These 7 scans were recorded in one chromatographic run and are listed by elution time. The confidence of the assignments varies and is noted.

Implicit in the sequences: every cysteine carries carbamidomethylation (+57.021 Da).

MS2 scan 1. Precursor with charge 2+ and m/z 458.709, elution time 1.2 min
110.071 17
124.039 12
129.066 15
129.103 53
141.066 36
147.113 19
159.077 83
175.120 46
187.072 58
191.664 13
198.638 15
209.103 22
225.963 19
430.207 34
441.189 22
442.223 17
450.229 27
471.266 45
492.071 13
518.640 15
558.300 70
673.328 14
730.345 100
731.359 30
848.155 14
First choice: GEGDSPQAR (prob. 0.98)
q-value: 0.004
Ions assigned: 159.077: a2 | 175.120: y1 | 187.072: b2 | 471.266: y4 | 558.300: y5 | 673.328: y6 | 730.345: y7

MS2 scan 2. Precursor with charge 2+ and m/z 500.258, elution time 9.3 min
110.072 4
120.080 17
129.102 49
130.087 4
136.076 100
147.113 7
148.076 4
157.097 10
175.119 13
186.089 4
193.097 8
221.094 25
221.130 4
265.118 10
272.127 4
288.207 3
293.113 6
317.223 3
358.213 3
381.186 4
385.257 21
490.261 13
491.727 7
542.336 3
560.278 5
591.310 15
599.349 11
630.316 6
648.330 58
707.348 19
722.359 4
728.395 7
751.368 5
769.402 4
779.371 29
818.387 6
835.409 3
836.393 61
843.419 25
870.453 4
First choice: GVDEGPQGLK (prob. 0.95)
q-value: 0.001
Ions assigned: 129.102: a2 | 130.087: y1-NH3 | 147.113: y1 | 157.097: b2 | 272.127: b3 | 317.223: y3 | 542.336: y5 | 599.349: y6 | 728.395: y7 | 835.409: b9-H2O | 836.393: b9-NH3 | 843.419: y8
Likely co-fragmented peptide: YGMGTSVER, charge 2, m/z 500.23; its peaks: 175.119: y1 | 221.094: b2 | 490.261: y4 | 591.310: y5 | 648.330: y6 | 779.371: y7

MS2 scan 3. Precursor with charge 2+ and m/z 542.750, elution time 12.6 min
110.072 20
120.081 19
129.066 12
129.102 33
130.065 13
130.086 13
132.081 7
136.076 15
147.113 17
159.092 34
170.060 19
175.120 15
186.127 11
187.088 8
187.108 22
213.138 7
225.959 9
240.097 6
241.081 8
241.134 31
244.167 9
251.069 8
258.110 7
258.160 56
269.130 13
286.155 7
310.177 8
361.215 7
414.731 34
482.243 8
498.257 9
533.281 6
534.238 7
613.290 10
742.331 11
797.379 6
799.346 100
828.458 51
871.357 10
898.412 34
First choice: unidentified

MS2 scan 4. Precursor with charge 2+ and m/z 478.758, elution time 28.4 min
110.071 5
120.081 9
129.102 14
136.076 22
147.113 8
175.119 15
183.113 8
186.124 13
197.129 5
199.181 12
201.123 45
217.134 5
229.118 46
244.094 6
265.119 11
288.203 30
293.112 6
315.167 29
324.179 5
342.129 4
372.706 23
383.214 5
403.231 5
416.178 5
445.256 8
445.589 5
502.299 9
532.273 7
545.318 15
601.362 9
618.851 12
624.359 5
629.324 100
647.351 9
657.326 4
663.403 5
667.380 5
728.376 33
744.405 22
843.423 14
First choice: LDVPEDLR (prob. 0.98)
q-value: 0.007
Ions assigned: 175.119: y1 | 197.129: internal-VP | 201.123: a2 | 229.118: b2 | 288.203: y2 | 315.167: y5++ | 342.129: internal-PED | 403.231: y3 | 532.273: y4 | 629.324: y5 | 843.423: y7

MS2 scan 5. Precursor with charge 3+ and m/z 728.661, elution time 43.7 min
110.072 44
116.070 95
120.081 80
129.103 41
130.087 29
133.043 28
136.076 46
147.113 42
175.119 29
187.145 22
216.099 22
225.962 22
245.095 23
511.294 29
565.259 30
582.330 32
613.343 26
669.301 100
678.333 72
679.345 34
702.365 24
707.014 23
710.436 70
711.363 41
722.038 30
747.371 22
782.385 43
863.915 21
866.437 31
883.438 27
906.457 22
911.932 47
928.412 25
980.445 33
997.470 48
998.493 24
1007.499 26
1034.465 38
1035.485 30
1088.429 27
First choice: QHNCQFLCVNTIGGFTCK (prob. 0.90)
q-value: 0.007
Ions assigned: 110.072: immonium H | 120.081: immonium F | 129.103: y1-H2O | 130.087: y1-NH3 | 133.043: immonium C(cam) | 147.113: y1 | 669.301: y6 | 782.385: y7 | 883.438: y8 | 928.412: b7 | 980.445: y9-NH3 | 997.470: y9 | 1088.429: b8

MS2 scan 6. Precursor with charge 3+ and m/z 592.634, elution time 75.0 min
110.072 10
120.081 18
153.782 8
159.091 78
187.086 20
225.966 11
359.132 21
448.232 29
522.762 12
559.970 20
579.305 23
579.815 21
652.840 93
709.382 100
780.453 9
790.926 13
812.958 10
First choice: DGWLFLDRPLDWSR (prob. 0.90)
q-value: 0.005
Ions assigned: 120.081: immonium F | 159.091: immonium W | 359.132: b3 | 448.232: y3 | 522.762: y8++ | 579.305: y9++ | 652.840: y10++ | 709.382: y11++

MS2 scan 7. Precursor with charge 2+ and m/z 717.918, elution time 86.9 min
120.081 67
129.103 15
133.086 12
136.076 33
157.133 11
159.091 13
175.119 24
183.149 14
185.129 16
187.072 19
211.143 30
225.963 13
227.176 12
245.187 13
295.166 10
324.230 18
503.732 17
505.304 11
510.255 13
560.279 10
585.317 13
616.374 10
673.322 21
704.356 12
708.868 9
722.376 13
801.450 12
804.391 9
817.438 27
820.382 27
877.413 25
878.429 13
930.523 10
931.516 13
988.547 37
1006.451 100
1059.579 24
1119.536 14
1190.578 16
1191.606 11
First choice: unassigned

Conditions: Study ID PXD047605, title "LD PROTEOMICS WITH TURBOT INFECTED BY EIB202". Sampled organism(s): Scophthalmus maximus. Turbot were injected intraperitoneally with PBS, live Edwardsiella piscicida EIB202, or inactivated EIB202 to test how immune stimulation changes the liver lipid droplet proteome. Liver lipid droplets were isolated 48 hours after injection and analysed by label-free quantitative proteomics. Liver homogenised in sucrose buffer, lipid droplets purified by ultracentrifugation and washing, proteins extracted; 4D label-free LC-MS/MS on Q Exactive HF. Cleavage enzyme: trypsin. Mass spectrometer Q Exactive HF, fragmentation HCD.